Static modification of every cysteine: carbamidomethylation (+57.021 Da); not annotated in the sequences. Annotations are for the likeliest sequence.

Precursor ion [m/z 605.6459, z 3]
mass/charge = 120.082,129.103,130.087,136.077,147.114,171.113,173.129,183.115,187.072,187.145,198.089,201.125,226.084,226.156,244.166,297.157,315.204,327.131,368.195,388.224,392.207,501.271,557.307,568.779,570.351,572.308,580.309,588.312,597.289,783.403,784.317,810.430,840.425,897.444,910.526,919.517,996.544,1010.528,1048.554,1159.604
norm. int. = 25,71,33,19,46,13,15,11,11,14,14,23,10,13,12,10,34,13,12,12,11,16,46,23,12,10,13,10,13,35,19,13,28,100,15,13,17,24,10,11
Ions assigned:
147.114,y1 +K
187.145,y3^2 +LI
919.517,y8
1048.554,y9 +E
129.103,y1-H2O
130.087,y1-NH3
1159.604,y10-NH3
120.082,immonium F
Call: KFESFQESSKEDLIK (90%)
Mods: none
Formula: C81H127N19O28
Backbone bonds with an ion: 4 of 14
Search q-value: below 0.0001

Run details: The sample material stems from Arabidopsis thaliana. Experimental condition: strain: Col-0; genotype: wild type; material: seedlings (cotyledons); treatment: none (no lincomycin); time: 6 days after sowing; extract: soluble protein fraction. Digestion enzyme: trypsin. Acquisition was done on Q Exactive.